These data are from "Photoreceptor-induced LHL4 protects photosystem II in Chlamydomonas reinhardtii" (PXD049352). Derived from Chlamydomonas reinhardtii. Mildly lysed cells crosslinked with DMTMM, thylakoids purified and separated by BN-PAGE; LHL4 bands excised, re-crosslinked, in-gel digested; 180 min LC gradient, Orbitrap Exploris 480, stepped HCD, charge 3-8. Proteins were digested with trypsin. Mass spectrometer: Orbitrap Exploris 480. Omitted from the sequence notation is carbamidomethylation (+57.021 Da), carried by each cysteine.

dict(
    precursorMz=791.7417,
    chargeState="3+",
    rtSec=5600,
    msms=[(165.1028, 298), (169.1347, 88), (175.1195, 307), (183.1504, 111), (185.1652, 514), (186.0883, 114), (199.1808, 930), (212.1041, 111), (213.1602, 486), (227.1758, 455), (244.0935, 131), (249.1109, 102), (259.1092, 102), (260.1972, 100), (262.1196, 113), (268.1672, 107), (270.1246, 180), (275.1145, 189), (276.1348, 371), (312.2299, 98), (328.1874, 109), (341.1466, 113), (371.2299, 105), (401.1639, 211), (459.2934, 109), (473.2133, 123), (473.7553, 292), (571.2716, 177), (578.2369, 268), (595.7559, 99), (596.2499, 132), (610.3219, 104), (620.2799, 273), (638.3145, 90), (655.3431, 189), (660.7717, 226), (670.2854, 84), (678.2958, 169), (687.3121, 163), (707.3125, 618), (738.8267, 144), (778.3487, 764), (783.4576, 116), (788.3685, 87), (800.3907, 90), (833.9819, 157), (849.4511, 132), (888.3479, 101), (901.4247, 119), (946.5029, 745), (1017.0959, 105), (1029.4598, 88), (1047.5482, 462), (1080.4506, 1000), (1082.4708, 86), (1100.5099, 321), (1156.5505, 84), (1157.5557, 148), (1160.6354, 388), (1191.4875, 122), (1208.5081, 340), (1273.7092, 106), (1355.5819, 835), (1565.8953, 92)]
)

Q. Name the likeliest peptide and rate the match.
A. LVDAANAMDQAIITPNEFAQIK
How sure: firm, 99%

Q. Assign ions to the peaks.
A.
185.1652	a2
213.1602	b2
260.1972	y2
328.1874	b3
341.1466	internal PNE
371.2299	y3-NH3
459.2934	y4
473.7553	y8^2
638.3145	b7-NH3
655.3431	b7
687.3121	internal PNEFAQ
849.4511	y7
946.5029	y8
1029.4598	b10
1047.5482	y9
1100.5099	b11
1160.6354	y10
1273.7092	y11

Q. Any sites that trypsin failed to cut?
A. No site was missed.

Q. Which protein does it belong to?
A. YdbS-like PH domain-containing protein (CHLRE_01g025350v5, A0A2K3E6F2), residues 159 to 180.